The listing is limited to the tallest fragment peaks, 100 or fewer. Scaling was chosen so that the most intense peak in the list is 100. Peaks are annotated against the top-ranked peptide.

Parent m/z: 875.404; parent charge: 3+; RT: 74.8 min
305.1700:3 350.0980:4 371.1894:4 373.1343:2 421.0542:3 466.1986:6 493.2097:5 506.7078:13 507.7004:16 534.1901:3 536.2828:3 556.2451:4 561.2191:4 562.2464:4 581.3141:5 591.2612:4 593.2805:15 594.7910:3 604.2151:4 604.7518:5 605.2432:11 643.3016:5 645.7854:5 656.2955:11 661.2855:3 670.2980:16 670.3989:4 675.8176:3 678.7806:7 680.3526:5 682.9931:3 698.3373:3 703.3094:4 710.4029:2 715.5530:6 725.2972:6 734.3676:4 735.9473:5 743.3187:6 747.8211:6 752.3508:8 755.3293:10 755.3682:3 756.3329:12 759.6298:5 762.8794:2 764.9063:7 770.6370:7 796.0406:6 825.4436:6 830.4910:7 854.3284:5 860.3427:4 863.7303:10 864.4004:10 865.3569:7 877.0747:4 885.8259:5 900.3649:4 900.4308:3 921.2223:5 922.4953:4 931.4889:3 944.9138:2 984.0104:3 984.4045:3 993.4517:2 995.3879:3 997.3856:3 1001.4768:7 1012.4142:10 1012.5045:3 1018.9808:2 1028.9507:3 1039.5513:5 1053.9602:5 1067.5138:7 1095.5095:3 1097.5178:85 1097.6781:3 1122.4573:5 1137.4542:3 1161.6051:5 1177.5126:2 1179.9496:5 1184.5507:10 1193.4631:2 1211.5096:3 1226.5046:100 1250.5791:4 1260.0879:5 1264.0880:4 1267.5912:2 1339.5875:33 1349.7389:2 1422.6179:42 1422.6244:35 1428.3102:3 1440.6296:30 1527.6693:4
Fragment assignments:
  1226.5046 b11
  1097.5178 y9
  1422.6244 b13-H2O
  1339.5875 b12
  1440.6296 b13
  670.2980 b12^2
  506.7078 b9^2
  605.2432 b11-NH3^2
  755.3293 b14-H2O^2
  1184.5507 y10
  1012.4142 b9
  752.3508 y6
  643.3016 y11^2
  604.7518 b11-H2O^2
  556.2451 b10^2
  562.2464 int. PTFTD
  350.0980 b3
  1527.6693 b14
  661.2855 b12-H2O^2
  536.2828 y4
  534.1901 b5
  995.3879 b9-NH3
  1267.5912 y11-H2O
Ranking:
1. M(+15.99)SDPSHNLNVDITSPTFTDVDFR	90%
Chemical formula: C112H170N30O41S; Explained intensity: 49%; Cleavages seen: 10 of 22; Neutral mass: 2623.190 Da; Order not fixed by the main ion series: M1-D3, P4-S5, H6-N9, P15-F17, T18-D19, V20-R23

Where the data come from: Protease used: trypsin. Note that the instrument was timsTOF Pro.